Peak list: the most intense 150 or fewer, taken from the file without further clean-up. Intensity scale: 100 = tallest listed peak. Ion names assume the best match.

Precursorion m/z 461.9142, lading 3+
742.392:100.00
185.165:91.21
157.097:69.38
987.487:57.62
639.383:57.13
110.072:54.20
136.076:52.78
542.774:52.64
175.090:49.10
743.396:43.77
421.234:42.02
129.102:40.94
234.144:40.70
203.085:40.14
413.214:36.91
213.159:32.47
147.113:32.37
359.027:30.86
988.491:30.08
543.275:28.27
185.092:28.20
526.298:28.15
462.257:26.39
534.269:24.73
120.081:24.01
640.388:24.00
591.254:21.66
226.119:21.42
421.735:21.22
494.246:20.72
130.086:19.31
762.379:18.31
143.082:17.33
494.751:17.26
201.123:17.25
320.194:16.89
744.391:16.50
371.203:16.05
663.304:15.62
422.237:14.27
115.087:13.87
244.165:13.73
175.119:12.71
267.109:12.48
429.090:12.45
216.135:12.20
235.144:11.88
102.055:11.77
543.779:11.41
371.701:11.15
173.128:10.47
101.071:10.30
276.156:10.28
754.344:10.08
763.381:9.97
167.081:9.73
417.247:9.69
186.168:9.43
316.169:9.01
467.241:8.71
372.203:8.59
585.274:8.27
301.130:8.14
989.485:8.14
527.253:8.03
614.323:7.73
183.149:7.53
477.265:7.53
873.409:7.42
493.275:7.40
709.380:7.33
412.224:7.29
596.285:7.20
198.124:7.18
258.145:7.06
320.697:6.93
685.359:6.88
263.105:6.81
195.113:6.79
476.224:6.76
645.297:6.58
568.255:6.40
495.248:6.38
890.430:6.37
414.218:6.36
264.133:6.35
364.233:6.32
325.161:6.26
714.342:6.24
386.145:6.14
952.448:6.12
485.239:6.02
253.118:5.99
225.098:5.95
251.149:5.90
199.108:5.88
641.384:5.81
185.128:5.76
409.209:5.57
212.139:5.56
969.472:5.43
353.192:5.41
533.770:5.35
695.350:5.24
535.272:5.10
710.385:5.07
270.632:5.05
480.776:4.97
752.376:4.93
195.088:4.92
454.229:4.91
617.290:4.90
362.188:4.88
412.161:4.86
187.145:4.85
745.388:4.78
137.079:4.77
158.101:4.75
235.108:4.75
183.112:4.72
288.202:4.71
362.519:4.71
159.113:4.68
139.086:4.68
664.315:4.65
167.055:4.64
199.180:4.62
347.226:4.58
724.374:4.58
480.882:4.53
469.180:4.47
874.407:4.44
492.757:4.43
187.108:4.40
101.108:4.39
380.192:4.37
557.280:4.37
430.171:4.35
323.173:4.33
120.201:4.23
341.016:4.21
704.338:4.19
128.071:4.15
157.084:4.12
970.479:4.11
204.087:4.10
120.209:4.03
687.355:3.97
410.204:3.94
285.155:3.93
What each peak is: 147.11 -> y1 | 234.14 -> y2 | 371.20 -> y3 | 534.27 -> y4 | 663.30 -> y5 | 762.38 -> y6 | 890.43 -> y7 | 987.49 -> y8 | 494.25 -> y8^2 | 542.77 -> y9^2 | 362.19 -> y9^3 | 213.16 -> b2 | 129.10 -> y1-18 | 130.09 -> y1-17 | 216.14 -> y2-18 | 353.19 -> y3-18 | 645.30 -> y5-18 | 873.41 -> y7-17 | 969.47 -> y8-18 | 485.24 -> y8-18^2 | 533.77 -> y9-18^2 | 185.17 -> a2 | 323.17 -> internal PPQ | 410.20 -> internal SPPQ | 412.16 -> internal EYH-18 | 422.24 -> internal PPQV | 430.17 -> internal EYH | 454.23 -> internal PQVE | 617.29 -> internal PQVEY | 714.34 -> internal PPQVEY | 101.07 -> imm. Q | 101.11 -> imm. K | 102.06 -> imm. E | 110.07 -> imm. H | 136.08 -> imm. Y | 137.08 -> imm. Y isotope | 186.17 -> a2 isotope | 362.52 -> y9^3 isotope | 372.20 -> y3 isotope | 494.75 -> y8^2 isotope | 495.25 -> y8^2 2nd isotope | 535.27 -> y4 isotope | 543.28 -> y9^2 isotope | 543.78 -> y9^2 2nd isotope | 763.38 -> y6 isotope | 874.41 -> y7-17 isotope | 970.48 -> y8-18 isotope | 988.49 -> y8 isotope
Best candidate: VLSPPQVEYHSK
Assignment confidence: almost certain
Mods: none | Formula: C63H98N16O19 | Calculated monoisotopic mass: 1382.7194 Da | Intensity explained: 40% | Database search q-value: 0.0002 | Measured neutral mass: 1382.721 Da | Order taken from the database: V1-L2

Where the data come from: In terms of species, the sample is from Drosophila melanogaster. Digestion was done with trypsin. Instrument: Q Exactive; fragmentation: HCD.